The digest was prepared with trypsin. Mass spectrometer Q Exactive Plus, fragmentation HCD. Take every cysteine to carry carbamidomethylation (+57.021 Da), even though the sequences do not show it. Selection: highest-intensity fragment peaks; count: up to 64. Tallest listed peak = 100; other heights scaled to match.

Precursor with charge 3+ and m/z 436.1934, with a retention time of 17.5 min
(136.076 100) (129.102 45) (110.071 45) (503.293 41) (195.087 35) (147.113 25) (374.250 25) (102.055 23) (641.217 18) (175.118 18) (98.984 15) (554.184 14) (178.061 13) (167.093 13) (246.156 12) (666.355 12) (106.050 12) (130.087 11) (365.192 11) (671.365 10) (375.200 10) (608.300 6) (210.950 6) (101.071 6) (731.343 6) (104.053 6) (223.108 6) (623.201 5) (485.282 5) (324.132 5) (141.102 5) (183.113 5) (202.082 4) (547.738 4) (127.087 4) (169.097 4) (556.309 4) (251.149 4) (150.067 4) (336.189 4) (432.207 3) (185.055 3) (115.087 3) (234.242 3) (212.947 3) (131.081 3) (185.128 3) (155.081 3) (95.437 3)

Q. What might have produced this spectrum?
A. GHEDDSYEARK
Estimated confidence: firm

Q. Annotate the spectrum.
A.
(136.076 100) [immonium Y] (129.102 45) [y1-H2O] (110.071 45) [immonium H] (503.293 41) [y4] (195.087 35) [b2] (147.113 25) [y1] (374.250 25) [y3] (102.055 23) [immonium E] (641.217 18) [b6] (175.118 18) [none] (98.984 15) [none] (554.184 14) [b5] (178.061 13) [none] (167.093 13) [a2] (246.156 12) [none] (666.355 12) [y5] (106.050 12) [none] (130.087 11) [y1-NH3] (365.192 11) [none] (671.365 10) [none] (375.200 10) [none] (608.300 6) [none] (210.950 6) [none] (101.071 6) [none] (731.343 6) [none] (104.053 6) [none] (223.108 6) [none] (623.201 5) [b6-H2O] (485.282 5) [y4-H2O] (324.132 5) [b3] (141.102 5) [none] (183.113 5) [none] (202.082 4) [none] (547.738 4) [y9-H2O++] (127.087 4) [none] (169.097 4) [none] (556.309 4) [none] (251.149 4) [none] (150.067 4) [none] (336.189 4) [none] (432.207 3) [none] (185.055 3) [none] (115.087 3) [none] (234.242 3) [none] (212.947 3) [none] (131.081 3) [none] (185.128 3) [none] (155.081 3) [none] (95.437 3) [none]

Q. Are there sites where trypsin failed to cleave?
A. 1 left uncut: after R10.

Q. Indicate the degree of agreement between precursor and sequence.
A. From the calculated m/z, 436.1935, an error of -0.1 ppm follows.

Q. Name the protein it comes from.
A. Activity-dependent neuroprotector homeobox protein (ADNP, Q9H2P0), residues 758 to 768.

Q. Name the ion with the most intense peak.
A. Peak m/z 136.076 -> immonium Y: the immonium ion of tyrosine.